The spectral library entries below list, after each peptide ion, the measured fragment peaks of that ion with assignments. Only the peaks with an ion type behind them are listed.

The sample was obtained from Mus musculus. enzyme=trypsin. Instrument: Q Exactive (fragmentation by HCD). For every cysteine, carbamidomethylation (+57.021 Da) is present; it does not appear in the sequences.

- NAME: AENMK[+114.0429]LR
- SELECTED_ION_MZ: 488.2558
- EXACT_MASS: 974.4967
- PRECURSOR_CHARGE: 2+
* 84.045 -> 71 [imm. E-18]
* 86.097 -> 435 [imm. L/I]
* 87.056 -> 267 [imm. N]
* 102.055 -> 330 [imm. E]
* 104.053 -> 76 [imm. M]
* 173.092 -> 977 [a2]
* 175.119 -> 360 [y1]
* 201.087 -> 571 [b2]
* 288.203 -> 333 [y2]
* 315.130 -> 181 [b3]
* 331.194 -> 103 [y4^2]
* 443.732 -> 38 [y6-18^2]
* 530.342 -> 483 [y3]
* 661.381 -> 435 [y4]
* 758.397 -> 152 [y5-17]
* 775.424 -> 1000 [y5]
Probability: 0.99